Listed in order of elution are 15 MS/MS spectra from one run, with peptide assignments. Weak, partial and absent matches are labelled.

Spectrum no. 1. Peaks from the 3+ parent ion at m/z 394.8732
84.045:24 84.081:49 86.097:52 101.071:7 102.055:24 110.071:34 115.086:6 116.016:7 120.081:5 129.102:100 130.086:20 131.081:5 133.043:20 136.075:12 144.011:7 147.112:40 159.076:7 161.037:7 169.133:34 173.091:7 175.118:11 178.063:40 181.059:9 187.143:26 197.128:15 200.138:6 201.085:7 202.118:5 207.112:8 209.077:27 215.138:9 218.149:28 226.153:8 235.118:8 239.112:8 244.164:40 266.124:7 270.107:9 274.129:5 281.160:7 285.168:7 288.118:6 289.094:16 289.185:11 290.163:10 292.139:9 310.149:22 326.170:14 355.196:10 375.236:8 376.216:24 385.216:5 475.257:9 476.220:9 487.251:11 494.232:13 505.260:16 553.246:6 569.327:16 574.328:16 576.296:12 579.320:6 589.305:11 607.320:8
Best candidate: ATHPSLAESAAK (99%)
Modified residues: none
Explained intensity: 54%
Observed mass: 1181.598 Da
Fragment ions:
84.045 24 immonium E-H2O
84.081 49 immonium K-NH3
86.097 52 immonium L/I
101.071 7 n/a
102.055 24 immonium E
110.071 34 immonium H
115.086 6 n/a
116.016 7 n/a
120.081 5 n/a
129.102 100 y1-H2O
130.086 20 y1-NH3
131.081 5 n/a
133.043 20 n/a
136.075 12 n/a
144.011 7 n/a
147.112 40 y1
159.076 7 n/a
161.037 7 n/a
169.133 34 n/a
173.091 7 b2
175.118 11 n/a
178.063 40 n/a
181.059 9 n/a
187.143 26 n/a
197.128 15 n/a
200.138 6 y2-H2O
201.085 7 n/a
202.118 5 n/a
207.112 8 n/a
209.077 27 n/a
215.138 9 n/a
218.149 28 y2
226.153 8 n/a
235.118 8 n/a
239.112 8 n/a
244.164 40 n/a
266.124 7 n/a
270.107 9 int(AES-H2O)
274.129 5 n/a
281.160 7 n/a
285.168 7 n/a
288.118 6 int(AES)
289.094 16 n/a
289.185 11 y3
290.163 10 n/a
292.139 9 b3-H2O
310.149 22 b3
326.170 14 n/a
355.196 10 n/a
375.236 8 n/a
376.216 24 y4
385.216 5 n/a
475.257 9 n/a
476.220 9 b5-H2O
487.251 11 y5-H2O
494.232 13 b5
505.260 16 y5
553.246 6 n/a
569.327 16 n/a
574.328 16 n/a
576.296 12 y6
579.320 6 a6
589.305 11 b6-H2O
607.320 8 b6

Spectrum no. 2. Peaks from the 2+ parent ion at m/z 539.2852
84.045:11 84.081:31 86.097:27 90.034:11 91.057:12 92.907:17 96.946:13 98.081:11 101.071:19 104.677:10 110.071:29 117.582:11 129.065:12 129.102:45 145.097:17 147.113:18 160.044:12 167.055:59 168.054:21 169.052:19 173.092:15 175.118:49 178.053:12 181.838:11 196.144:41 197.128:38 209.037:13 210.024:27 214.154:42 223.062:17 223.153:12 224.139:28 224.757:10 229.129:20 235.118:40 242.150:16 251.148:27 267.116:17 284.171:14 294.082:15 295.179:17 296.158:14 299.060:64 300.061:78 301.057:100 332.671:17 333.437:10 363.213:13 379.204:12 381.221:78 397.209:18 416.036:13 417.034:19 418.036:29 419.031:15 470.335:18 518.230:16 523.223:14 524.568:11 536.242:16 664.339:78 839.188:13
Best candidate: QLATPGEPHK (99%)
Modified residues: none
Explained intensity: 34%
Observed mass: 1076.556 Da
Fragment ions:
84.045 11 immonium E-H2O
84.081 31 immonium K-NH3
86.097 27 immonium L/I
90.034 11 n/a
91.057 12 n/a
92.907 17 n/a
96.946 13 n/a
98.081 11 n/a
101.071 19 a1
104.677 10 n/a
110.071 29 immonium H
117.582 11 n/a
129.065 12 n/a
129.102 45 y1-H2O
145.097 17 n/a
147.113 18 y1
160.044 12 n/a
167.055 59 n/a
168.054 21 n/a
169.052 19 n/a
173.092 15 n/a
175.118 49 n/a
178.053 12 n/a
181.838 11 n/a
196.144 41 n/a
197.128 38 n/a
209.037 13 n/a
210.024 27 n/a
214.154 42 a2
223.062 17 n/a
223.153 12 n/a
224.139 28 b2-H2O
224.757 10 n/a
229.129 20 n/a
235.118 40 n/a
242.150 16 b2
251.148 27 n/a
267.116 17 n/a
284.171 14 y2
294.082 15 n/a
295.179 17 b3-H2O
296.158 14 b3-NH3
299.060 64 n/a
300.061 78 n/a
301.057 100 n/a
332.671 17 y6++
333.437 10 n/a
363.213 13 y3-H2O
379.204 12 n/a
381.221 78 y3
397.209 18 b4-NH3
416.036 13 n/a
417.034 19 n/a
418.036 29 n/a
419.031 15 n/a
470.335 18 n/a
518.230 16 n/a
523.223 14 n/a
524.568 11 n/a
536.242 16 n/a
664.339 78 y6
839.188 13 n/a

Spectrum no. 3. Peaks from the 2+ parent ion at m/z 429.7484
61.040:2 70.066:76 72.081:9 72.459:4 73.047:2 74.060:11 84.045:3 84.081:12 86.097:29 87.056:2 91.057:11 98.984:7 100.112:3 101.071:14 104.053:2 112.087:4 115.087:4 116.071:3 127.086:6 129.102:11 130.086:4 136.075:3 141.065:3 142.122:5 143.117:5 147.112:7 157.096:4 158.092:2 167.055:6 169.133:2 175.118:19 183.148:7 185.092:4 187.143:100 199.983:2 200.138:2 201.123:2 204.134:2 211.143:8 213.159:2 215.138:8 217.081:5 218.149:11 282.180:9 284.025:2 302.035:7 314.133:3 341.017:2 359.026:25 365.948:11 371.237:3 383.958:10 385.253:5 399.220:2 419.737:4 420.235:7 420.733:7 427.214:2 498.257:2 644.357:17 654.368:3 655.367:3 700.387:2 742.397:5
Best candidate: TISEPLAK (80%) or something else (20%)
Observed mass: 857.482 Da
Fragment ions:
61.040 2 n/a
70.066 76 immonium P
72.081 9 n/a
72.459 4 n/a
73.047 2 n/a
74.060 11 a1
84.045 3 immonium E-H2O
84.081 12 immonium K-NH3
86.097 29 immonium L/I
87.056 2 n/a
91.057 11 n/a
98.984 7 n/a
100.112 3 n/a
101.071 14 n/a
104.053 2 n/a
112.087 4 n/a
115.087 4 n/a
116.071 3 n/a
127.086 6 n/a
129.102 11 y1-H2O
130.086 4 y1-NH3
136.075 3 n/a
141.065 3 n/a
142.122 5 n/a
143.117 5 n/a
147.112 7 y1
157.096 4 n/a
158.092 2 n/a
167.055 6 n/a
169.133 2 n/a
175.118 19 n/a
183.148 7 int(PL-CO)
185.092 4 n/a
187.143 100 a2
199.983 2 n/a
200.138 2 y2-H2O
201.123 2 y2-NH3
204.134 2 n/a
211.143 8 int(PL)
213.159 2 n/a
215.138 8 b2
217.081 5 int(SE)
218.149 11 y2
282.180 9 int(PLA)
284.025 2 n/a
302.035 7 n/a
314.133 3 int(SEP)
341.017 2 n/a
359.026 25 n/a
365.948 11 n/a
371.237 3 n/a
383.958 10 n/a
385.253 5 n/a
399.220 2 n/a
419.737 4 n/a
420.235 7 n/a
420.733 7 n/a
427.214 2 n/a
498.257 2 n/a
644.357 17 y6
654.368 3 n/a
655.367 3 n/a
700.387 2 n/a
742.397 5 n/a

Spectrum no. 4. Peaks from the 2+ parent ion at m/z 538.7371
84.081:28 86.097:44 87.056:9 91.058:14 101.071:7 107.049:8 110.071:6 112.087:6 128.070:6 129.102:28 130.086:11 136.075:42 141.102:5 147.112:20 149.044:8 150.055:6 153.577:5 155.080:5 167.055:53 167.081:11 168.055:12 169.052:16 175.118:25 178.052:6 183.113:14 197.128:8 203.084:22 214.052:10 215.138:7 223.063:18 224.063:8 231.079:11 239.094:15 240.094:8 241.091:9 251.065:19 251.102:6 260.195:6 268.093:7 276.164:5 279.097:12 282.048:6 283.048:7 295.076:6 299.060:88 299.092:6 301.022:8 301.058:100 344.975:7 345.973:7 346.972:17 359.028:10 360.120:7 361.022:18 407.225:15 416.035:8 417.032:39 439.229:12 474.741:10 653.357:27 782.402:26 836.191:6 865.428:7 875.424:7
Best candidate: M[Oxidation]M[Oxidation]EITYTR (99%)
Modified residues: oxidation on M1 and oxidation on M2
Explained intensity: 21%
Observed mass: 1075.460 Da
Fragment ions:
84.081 28 n/a
86.097 44 immonium L/I
87.056 9 n/a
91.058 14 n/a
101.071 7 n/a
107.049 8 n/a
110.071 6 n/a
112.087 6 immonium R-NH3
128.070 6 n/a
129.102 28 n/a
130.086 11 n/a
136.075 42 immonium Y
141.102 5 n/a
147.112 20 n/a
149.044 8 n/a
150.055 6 n/a
153.577 5 n/a
155.080 5 n/a
167.055 53 n/a
167.081 11 n/a
168.055 12 n/a
169.052 16 n/a
175.118 25 y1
178.052 6 n/a
183.113 14 n/a
197.128 8 n/a
203.084 22 n/a
214.052 10 n/a
215.138 7 n/a
223.063 18 n/a
224.063 8 n/a
231.079 11 b2-CH4SO
239.094 15 n/a
240.094 8 n/a
241.091 9 n/a
251.065 19 n/a
251.102 6 n/a
260.195 6 n/a
268.093 7 n/a
276.164 5 y2
279.097 12 n/a
282.048 6 n/a
283.048 7 n/a
295.076 6 b2
299.060 88 n/a
299.092 6 n/a
301.022 8 n/a
301.058 100 n/a
344.975 7 n/a
345.973 7 n/a
346.972 17 n/a
359.028 10 n/a
360.120 7 b3-CH4SO
361.022 18 n/a
407.225 15 n/a
416.035 8 n/a
417.032 39 n/a
439.229 12 y3
474.741 10 n/a
653.357 27 y5
782.402 26 y6
836.191 6 n/a
865.428 7 n/a
875.424 7 n/a

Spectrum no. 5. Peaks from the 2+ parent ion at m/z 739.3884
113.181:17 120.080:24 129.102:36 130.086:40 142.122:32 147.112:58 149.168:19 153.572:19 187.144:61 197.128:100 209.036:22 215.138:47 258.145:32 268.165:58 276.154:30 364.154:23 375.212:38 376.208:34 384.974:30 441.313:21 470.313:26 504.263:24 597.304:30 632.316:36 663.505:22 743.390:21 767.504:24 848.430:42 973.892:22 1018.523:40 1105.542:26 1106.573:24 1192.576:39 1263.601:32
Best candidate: ITASSGLSKEEVEK (90%)
Modified residues: none
Explained intensity: 54%
Observed mass: 1476.762 Da
Fragment ions:
113.181 17 n/a
120.080 24 n/a
129.102 36 y1-H2O
130.086 40 y1-NH3
142.122 32 n/a
147.112 58 y1
149.168 19 n/a
153.572 19 n/a
187.144 61 a2
197.128 100 b2-H2O
209.036 22 n/a
215.138 47 b2
258.145 32 y2-H2O
268.165 58 b3-H2O
276.154 30 y2
364.154 23 n/a
375.212 38 n/a
376.208 34 n/a
384.974 30 n/a
441.313 21 n/a
470.313 26 n/a
504.263 24 y4
597.304 30 n/a
632.316 36 y12++
663.505 22 n/a
743.390 21 y6-H2O
767.504 24 n/a
848.430 42 y7
973.892 22 n/a
1018.523 40 y9
1105.542 26 n/a
1106.573 24 n/a
1192.576 39 n/a
1263.601 32 n/a

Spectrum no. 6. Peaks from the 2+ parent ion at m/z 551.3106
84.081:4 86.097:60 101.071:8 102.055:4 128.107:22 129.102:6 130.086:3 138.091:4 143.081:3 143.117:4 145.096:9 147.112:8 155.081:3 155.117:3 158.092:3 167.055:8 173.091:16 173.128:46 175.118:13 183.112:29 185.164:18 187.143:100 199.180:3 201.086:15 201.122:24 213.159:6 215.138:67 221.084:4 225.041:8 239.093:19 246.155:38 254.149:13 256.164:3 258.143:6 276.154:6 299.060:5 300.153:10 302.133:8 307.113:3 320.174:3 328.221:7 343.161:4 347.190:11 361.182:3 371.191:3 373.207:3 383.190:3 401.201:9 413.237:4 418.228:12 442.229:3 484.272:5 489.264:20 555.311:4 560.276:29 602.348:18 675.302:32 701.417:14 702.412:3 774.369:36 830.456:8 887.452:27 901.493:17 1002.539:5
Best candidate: VTAEVIAAAEK (99%)
Modified residues: none
Explained intensity: 40%
Observed mass: 1100.607 Da
Fragment ions:
84.081 4 immonium K-NH3
86.097 60 immonium L/I
101.071 8 n/a
102.055 4 immonium E
128.107 22 n/a
129.102 6 y1-H2O
130.086 3 y1-NH3
138.091 4 n/a
143.081 3 n/a
143.117 4 n/a
145.096 9 n/a
147.112 8 y1
155.081 3 n/a
155.117 3 n/a
158.092 3 n/a
167.055 8 n/a
173.091 16 n/a
173.128 46 a2
175.118 13 n/a
183.112 29 b2-H2O
185.164 18 n/a
187.143 100 n/a
199.180 3 n/a
201.086 15 n/a
201.122 24 b2
213.159 6 n/a
215.138 67 n/a
221.084 4 n/a
225.041 8 n/a
239.093 19 n/a
246.155 38 n/a
254.149 13 b3-H2O
256.164 3 int(IAA)
258.143 6 y2-H2O
276.154 6 y2
299.060 5 n/a
300.153 10 int(AEV)
302.133 8 int(TAE)
307.113 3 n/a
320.174 3 n/a
328.221 7 n/a
343.161 4 int(AAAE)
347.190 11 y3
361.182 3 n/a
371.191 3 n/a
373.207 3 a4
383.190 3 b4-H2O
401.201 9 b4
413.237 4 int(AEVI)
418.228 12 y4
442.229 3 n/a
484.272 5 n/a
489.264 20 y5
555.311 4 n/a
560.276 29 n/a
602.348 18 y6
675.302 32 n/a
701.417 14 y7
702.412 3 n/a
774.369 36 n/a
830.456 8 y8
887.452 27 n/a
901.493 17 y9
1002.539 5 y10
Apparently also in the isolation window: TLIVDAQDAR (2+, m/z 551.30): y1 175.118, b2 215.138, y2 246.155, b3 328.221, y3 361.182, y5 560.276, y6 675.302, y7 774.369, y8 887.452

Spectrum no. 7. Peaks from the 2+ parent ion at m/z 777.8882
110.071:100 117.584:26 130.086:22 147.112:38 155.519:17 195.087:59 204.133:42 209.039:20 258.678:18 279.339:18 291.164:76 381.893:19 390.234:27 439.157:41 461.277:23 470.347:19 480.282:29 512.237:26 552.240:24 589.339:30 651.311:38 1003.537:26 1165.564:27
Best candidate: HGDEIVTVDGAAVSGK (99%)
Modified residues: none
Explained intensity: 78%
Observed mass: 1553.762 Da
Fragment ions:
110.071 100 immonium H
117.584 26 n/a
130.086 22 y1-NH3
147.112 38 y1
155.519 17 n/a
195.087 59 b2
204.133 42 y2
209.039 20 n/a
258.678 18 n/a
279.339 18 n/a
291.164 76 y3
381.893 19 n/a
390.234 27 y4
439.157 41 b4
461.277 23 y5
470.347 19 n/a
480.282 29 n/a
512.237 26 b10++
552.240 24 b5
589.339 30 y7
651.311 38 b6
1003.537 26 y11
1165.564 27 b12

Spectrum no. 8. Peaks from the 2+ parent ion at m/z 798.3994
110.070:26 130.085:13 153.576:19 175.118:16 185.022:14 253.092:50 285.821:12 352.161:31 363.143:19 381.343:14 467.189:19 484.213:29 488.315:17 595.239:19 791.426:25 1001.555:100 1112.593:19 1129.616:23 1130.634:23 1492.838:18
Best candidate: VDHDQPLSSEVLTR (90%)
Modified residues: none
Explained intensity: 68%
Observed mass: 1594.784 Da
Fragment ions:
110.070 26 immonium H
130.085 13 n/a
153.576 19 n/a
175.118 16 y1
185.022 14 n/a
253.092 50 int(DH)
285.821 12 n/a
352.161 31 b3
363.143 19 n/a
381.343 14 n/a
467.189 19 b4
484.213 29 n/a
488.315 17 y4
595.239 19 b5
791.426 25 y7
1001.555 100 y9
1112.593 19 y10-NH3
1129.616 23 y10
1130.634 23 n/a
1492.838 18 n/a

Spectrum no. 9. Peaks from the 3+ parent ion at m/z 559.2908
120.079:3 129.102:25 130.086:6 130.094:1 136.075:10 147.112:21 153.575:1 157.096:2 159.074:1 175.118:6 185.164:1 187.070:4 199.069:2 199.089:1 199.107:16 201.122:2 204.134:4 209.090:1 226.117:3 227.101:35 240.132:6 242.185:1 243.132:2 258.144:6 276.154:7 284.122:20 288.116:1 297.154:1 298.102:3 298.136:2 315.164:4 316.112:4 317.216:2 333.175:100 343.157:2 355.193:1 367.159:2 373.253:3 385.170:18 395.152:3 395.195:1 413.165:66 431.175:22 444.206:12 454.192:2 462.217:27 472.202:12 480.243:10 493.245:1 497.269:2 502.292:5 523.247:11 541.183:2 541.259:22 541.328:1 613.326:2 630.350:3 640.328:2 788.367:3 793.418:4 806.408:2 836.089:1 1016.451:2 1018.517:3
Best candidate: ESALKEPQYQEVVR (90%)
Modified residues: none
Explained intensity: 8%
Observed mass: 1674.851 Da
Fragment ions:
120.079 3 n/a
129.102 25 n/a
130.086 6 n/a
130.094 1 n/a
136.075 10 immonium Y
147.112 21 n/a
153.575 1 n/a
157.096 2 n/a
159.074 1 n/a
175.118 6 y1
185.164 1 n/a
187.070 4 n/a
199.069 2 b2-H2O
199.089 1 n/a
199.107 16 n/a
201.122 2 n/a
204.134 4 n/a
209.090 1 n/a
226.117 3 n/a
227.101 35 n/a
240.132 6 n/a
242.185 1 n/a
243.132 2 y4-NH3++
258.144 6 n/a
276.154 7 n/a
284.122 20 n/a
288.116 1 b3
297.154 1 n/a
298.102 3 n/a
298.136 2 n/a
315.164 4 n/a
316.112 4 n/a
317.216 2 n/a
333.175 100 n/a
343.157 2 n/a
355.193 1 n/a
367.159 2 n/a
373.253 3 y3
385.170 18 n/a
395.152 3 n/a
395.195 1 n/a
413.165 66 n/a
431.175 22 n/a
444.206 12 n/a
454.192 2 n/a
462.217 27 n/a
472.202 12 n/a
480.243 10 n/a
493.245 1 n/a
497.269 2 n/a
502.292 5 y4
523.247 11 n/a
541.183 2 n/a
541.259 22 n/a
541.328 1 n/a
613.326 2 y5-NH3
630.350 3 y5
640.328 2 b6-H2O
788.367 3 n/a
793.418 4 y6
806.408 2 n/a
836.089 1 n/a
1016.451 2 n/a
1018.517 3 y8

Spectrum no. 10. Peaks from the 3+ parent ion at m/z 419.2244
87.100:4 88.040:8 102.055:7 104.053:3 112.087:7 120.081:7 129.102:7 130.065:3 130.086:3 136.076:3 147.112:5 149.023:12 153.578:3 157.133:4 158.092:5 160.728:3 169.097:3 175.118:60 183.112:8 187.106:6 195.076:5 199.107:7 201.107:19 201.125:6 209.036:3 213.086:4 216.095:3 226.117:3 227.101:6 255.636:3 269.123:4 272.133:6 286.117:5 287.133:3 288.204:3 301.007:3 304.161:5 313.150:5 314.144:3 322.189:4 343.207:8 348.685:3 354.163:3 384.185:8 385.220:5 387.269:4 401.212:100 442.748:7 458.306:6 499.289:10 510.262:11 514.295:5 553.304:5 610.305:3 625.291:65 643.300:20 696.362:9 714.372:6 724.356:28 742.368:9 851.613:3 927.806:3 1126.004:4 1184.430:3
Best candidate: EELRDVIPER (99%)
Modified residues: none
Explained intensity: 71%
Observed mass: 1254.651 Da
Fragment ions:
87.100 4 n/a
88.040 8 immonium D
102.055 7 a1
104.053 3 n/a
112.087 7 immonium R-NH3
120.081 7 n/a
129.102 7 n/a
130.065 3 n/a
130.086 3 n/a
136.076 3 n/a
147.112 5 n/a
149.023 12 n/a
153.578 3 n/a
157.133 4 n/a
158.092 5 y1-NH3
160.728 3 n/a
169.097 3 n/a
175.118 60 y1
183.112 8 n/a
187.106 6 n/a
195.076 5 n/a
199.107 7 int(PE-CO)
201.107 19 y3++
201.125 6 n/a
209.036 3 n/a
213.086 4 n/a
216.095 3 n/a
226.117 3 n/a
227.101 6 int(PE)
255.636 3 b4-H2O++
269.123 4 n/a
272.133 6 int(RD)
286.117 5 n/a
287.133 3 y2-NH3
288.204 3 n/a
301.007 3 n/a
304.161 5 y2
313.150 5 b5-H2O++
314.144 3 n/a
322.189 4 n/a
343.207 8 n/a
348.685 3 n/a
354.163 3 b3-H2O
384.185 8 y3-NH3
385.220 5 int(LRD)
387.269 4 n/a
401.212 100 y3
442.748 7 y7++
458.306 6 n/a
499.289 10 y8++
510.262 11 b4-H2O
514.295 5 y4
553.304 5 n/a
610.305 3 n/a
625.291 65 b5-H2O
643.300 20 b5
696.362 9 n/a
714.372 6 a6
724.356 28 b6-H2O
742.368 9 b6
851.613 3 n/a
927.806 3 n/a
1126.004 4 n/a
1184.430 3 n/a

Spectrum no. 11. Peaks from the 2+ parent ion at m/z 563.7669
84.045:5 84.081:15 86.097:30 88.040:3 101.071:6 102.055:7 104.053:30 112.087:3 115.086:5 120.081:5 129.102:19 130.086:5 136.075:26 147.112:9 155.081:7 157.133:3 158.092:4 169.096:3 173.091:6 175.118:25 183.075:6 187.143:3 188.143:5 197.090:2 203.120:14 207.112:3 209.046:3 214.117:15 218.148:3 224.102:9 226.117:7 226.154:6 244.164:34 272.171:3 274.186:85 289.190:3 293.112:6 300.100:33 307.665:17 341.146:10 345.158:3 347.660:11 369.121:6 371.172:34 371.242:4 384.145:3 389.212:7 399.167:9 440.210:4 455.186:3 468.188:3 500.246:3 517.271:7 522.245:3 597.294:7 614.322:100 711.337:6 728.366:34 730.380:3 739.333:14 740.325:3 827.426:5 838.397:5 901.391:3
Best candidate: [Gln->pyro-Glu]-QGMVNPQDVR (99%)
Modified residues: cyclisation to pyroglutamate on the N-terminus
Explained intensity: 61%
Observed mass: 1125.519 Da
Fragment ions:
84.045 5 a1
84.081 15 n/a
86.097 30 n/a
88.040 3 immonium D
101.071 6 immonium Q
102.055 7 n/a
104.053 30 immonium M
112.087 3 immonium R-NH3
115.086 5 n/a
120.081 5 n/a
129.102 19 n/a
130.086 5 n/a
136.075 26 n/a
147.112 9 n/a
155.081 7 n/a
157.133 3 n/a
158.092 4 y1-NH3
169.096 3 n/a
173.091 6 n/a
175.118 25 y1
183.075 6 n/a
187.143 3 n/a
188.143 5 n/a
197.090 2 n/a
203.120 14 n/a
207.112 3 n/a
209.046 3 n/a
214.117 15 int(VN)
218.148 3 n/a
224.102 9 n/a
226.117 7 int(PQ)
226.154 6 n/a
244.164 34 n/a
272.171 3 n/a
274.186 85 y2
289.190 3 n/a
293.112 6 n/a
300.100 33 b3
307.665 17 y5++
341.146 10 int(PQD)
345.158 3 int(MVN)
347.660 11 n/a
369.121 6 n/a
371.172 34 a4
371.242 4 n/a
384.145 3 n/a
389.212 7 y3
399.167 9 b4
440.210 4 int(PQDV)
455.186 3 int(NPQD)
468.188 3 n/a
500.246 3 y4-NH3
517.271 7 y4
522.245 3 n/a
597.294 7 y5-NH3
614.322 100 y5
711.337 6 y6-NH3
728.366 34 y6
730.380 3 n/a
739.333 14 n/a
740.325 3 n/a
827.426 5 y7
838.397 5 n/a
901.391 3 n/a

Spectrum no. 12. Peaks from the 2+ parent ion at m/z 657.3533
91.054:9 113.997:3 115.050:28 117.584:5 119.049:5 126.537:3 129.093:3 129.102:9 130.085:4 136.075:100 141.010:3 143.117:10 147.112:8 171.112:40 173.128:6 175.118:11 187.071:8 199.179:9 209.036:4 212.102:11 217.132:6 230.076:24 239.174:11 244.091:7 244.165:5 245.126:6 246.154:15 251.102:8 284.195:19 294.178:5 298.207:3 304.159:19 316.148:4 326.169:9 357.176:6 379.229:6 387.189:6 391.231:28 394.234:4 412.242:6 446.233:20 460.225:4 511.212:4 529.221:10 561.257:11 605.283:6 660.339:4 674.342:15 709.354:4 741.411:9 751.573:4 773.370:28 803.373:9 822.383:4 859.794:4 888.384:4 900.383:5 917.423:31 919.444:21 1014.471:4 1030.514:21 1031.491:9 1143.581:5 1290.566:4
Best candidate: VALLNEIDAEAR (99%)
Modified residues: none
Explained intensity: 30%
Observed mass: 1312.692 Da
Fragment ions:
91.054 9 n/a
113.997 3 n/a
115.050 28 n/a
117.584 5 n/a
119.049 5 n/a
126.537 3 n/a
129.093 3 n/a
129.102 9 n/a
130.085 4 n/a
136.075 100 n/a
141.010 3 n/a
143.117 10 a2
147.112 8 n/a
171.112 40 b2
173.128 6 n/a
175.118 11 y1
187.071 8 n/a
199.179 9 n/a
209.036 4 n/a
212.102 11 n/a
217.132 6 n/a
230.076 24 n/a
239.174 11 n/a
244.091 7 n/a
244.165 5 n/a
245.126 6 n/a
246.154 15 y2
251.102 8 n/a
284.195 19 b3
294.178 5 n/a
298.207 3 n/a
304.159 19 n/a
316.148 4 n/a
326.169 9 n/a
357.176 6 int(LNE)
379.229 6 n/a
387.189 6 n/a
391.231 28 n/a
394.234 4 n/a
412.242 6 n/a
446.233 20 y4
460.225 4 n/a
511.212 4 n/a
529.221 10 n/a
561.257 11 y5
605.283 6 n/a
660.339 4 n/a
674.342 15 y6
709.354 4 n/a
741.411 9 n/a
751.573 4 n/a
773.370 28 n/a
803.373 9 y7
822.383 4 n/a
859.794 4 n/a
888.384 4 n/a
900.383 5 n/a
917.423 31 y8
919.444 21 n/a
1014.471 4 n/a
1030.514 21 y9
1031.491 9 n/a
1143.581 5 y10
1290.566 4 n/a

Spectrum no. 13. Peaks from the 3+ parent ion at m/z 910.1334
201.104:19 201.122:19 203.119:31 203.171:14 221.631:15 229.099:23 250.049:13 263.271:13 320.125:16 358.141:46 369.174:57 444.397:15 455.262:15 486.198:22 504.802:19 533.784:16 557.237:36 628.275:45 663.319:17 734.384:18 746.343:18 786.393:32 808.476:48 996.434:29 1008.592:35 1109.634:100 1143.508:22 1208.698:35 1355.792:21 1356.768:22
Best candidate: VMPMEQAAPVGDFFVTVTGNIHVIR (90%)
Modified residues: none
Explained intensity: 63%
Observed mass: 2727.378 Da
Fragment ions:
201.104 19 n/a
201.122 19 n/a
203.119 31 a2
203.171 14 n/a
221.631 15 n/a
229.099 23 n/a
250.049 13 n/a
263.271 13 n/a
320.125 16 int(GDF)
358.141 46 int(PME)
369.174 57 int(PVGD)
444.397 15 n/a
455.262 15 y8++
486.198 22 int(PMEQ)
504.802 19 y9++
533.784 16 n/a
557.237 36 int(PMEQA)
628.275 45 int(PMEQAA)
663.319 17 n/a
734.384 18 n/a
746.343 18 n/a
786.393 32 n/a
808.476 48 y7
996.434 29 n/a
1008.592 35 y9
1109.634 100 y10
1143.508 22 n/a
1208.698 35 y11
1355.792 21 y12
1356.768 22 n/a

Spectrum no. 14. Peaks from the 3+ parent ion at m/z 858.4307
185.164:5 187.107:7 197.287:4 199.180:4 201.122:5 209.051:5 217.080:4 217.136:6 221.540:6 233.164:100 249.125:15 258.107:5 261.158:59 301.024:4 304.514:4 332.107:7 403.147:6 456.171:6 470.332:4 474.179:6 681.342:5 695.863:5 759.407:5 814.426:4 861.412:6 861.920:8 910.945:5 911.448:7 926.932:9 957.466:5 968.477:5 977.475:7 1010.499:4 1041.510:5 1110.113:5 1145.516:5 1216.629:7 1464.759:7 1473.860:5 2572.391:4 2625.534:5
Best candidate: FLVSEDAAYITGHVLHVNGGMLMV (60%) or something else (40%)
Observed mass: 2572.270 Da
Fragment ions:
185.164 5 n/a
187.107 7 int(VS)
197.287 4 n/a
199.180 4 n/a
201.122 5 n/a
209.051 5 n/a
217.080 4 int(SE)
217.136 6 n/a
221.540 6 n/a
233.164 100 a2
249.125 15 y2
258.107 5 int(DAA)
261.158 59 b2
301.024 4 n/a
304.514 4 n/a
332.107 7 int(SED)
403.147 6 int(SEDA)
456.171 6 n/a
470.332 4 n/a
474.179 6 n/a
681.342 5 n/a
695.863 5 n/a
759.407 5 n/a
814.426 4 n/a
861.412 6 n/a
861.920 8 n/a
910.945 5 n/a
911.448 7 n/a
926.932 9 n/a
957.466 5 y9
968.477 5 n/a
977.475 7 n/a
1010.499 4 n/a
1041.510 5 n/a
1110.113 5 n/a
1145.516 5 n/a
1216.629 7 n/a
1464.759 7 y14
1473.860 5 n/a
2572.391 4 n/a
2625.534 5 n/a

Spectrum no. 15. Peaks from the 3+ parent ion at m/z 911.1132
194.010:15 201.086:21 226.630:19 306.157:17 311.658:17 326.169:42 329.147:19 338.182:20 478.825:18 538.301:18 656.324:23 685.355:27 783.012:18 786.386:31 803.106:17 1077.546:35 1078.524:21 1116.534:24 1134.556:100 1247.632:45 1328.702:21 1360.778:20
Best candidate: GSSPIDVGQAMAEGAILGTYQFTVYR (90%)
Modified residues: none
Explained intensity: 64%
Observed mass: 2730.318 Da
Fragment ions:
194.010 15 n/a
201.086 21 int(AE)
226.630 19 n/a
306.157 17 n/a
311.658 17 n/a
326.169 42 int(PID)
329.147 19 b4
338.182 20 y2
478.825 18 n/a
538.301 18 y4
656.324 23 b7
685.355 27 y5
783.012 18 n/a
786.386 31 n/a
803.106 17 n/a
1077.546 35 y8
1078.524 21 n/a
1116.534 24 y9-H2O
1134.556 100 y9
1247.632 45 y10
1328.702 21 n/a
1360.778 20 n/a

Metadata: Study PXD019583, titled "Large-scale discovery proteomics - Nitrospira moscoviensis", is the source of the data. The sample comes from Nitrospira moscoviensis. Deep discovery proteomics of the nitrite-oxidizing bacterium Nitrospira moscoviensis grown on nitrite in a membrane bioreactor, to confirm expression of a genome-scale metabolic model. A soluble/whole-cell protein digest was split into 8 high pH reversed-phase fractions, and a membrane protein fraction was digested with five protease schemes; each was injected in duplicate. Sample conditions: run type: fraction series; strain: M-1; genome: NZ_CP011801.1; material: cells; medium: NOB mineral salts medium with nitrite; setting: membrane bioreactor, steady state; extract: soluble protein fraction, high pH reversed-phase fractionated; fraction: high pH fraction 2. Digestion was done with trypsin. Run on Q Exactive.